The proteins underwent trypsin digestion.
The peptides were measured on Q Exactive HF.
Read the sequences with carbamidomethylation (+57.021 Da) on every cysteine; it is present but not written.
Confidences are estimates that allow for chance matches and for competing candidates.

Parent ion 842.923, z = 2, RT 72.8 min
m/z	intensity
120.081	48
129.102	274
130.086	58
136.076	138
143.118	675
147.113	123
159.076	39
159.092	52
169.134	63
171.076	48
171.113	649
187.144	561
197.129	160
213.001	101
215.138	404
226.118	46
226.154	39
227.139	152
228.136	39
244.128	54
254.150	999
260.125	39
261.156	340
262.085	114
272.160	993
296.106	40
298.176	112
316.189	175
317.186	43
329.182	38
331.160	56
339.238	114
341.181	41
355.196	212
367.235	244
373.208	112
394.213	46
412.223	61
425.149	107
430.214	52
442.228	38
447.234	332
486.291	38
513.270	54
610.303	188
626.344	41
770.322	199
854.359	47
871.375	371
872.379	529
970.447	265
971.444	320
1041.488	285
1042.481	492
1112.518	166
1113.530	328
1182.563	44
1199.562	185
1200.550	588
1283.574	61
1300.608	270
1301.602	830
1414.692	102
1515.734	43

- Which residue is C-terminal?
  K, lysine.

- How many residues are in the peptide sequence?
  Its length is 15 residues.

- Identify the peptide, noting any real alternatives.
  - GITITSAAVTCYWNK: confident, 99%

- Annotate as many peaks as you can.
  y1-18	129.102
y1-17	130.086
imm(Y)	136.076
a2	143.118
y1	147.113
int. SA	159.076
imm(W)	159.092
b2	171.113
int. IT-28	187.144
int. IT-18	197.129
int. IT	215.138
y2-17	244.128
b3-18	254.150
int. TSA	260.125
y2	261.156
int. TC	262.085
b3	272.160
int. TIT-18	298.176
int. TIT	316.189
int. SAAV	329.182
int. TSAA	331.160
b4-18	367.235
int. ITSA	373.208
int. TCY	425.149
y3-17	430.214
y3	447.234
b5	486.291
y4	610.303
b7-18	626.344
y5	770.322
y6-17	854.359
y6	871.375
y7	970.447
y7 M+1	971.444
y8	1041.488
y9	1112.518
y10	1199.562
y11-17	1283.574
y11	1300.608

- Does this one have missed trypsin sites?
  None were missed.

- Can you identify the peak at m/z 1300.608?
  Ion: y11. m/z: 1300.608. Corresponds to the last 11 residues (TSAAVTCYWNK), charge 1+.

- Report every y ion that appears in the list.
  y1, y2, y3, y4, y5, y6, y7, y8, y9, y10 and y11.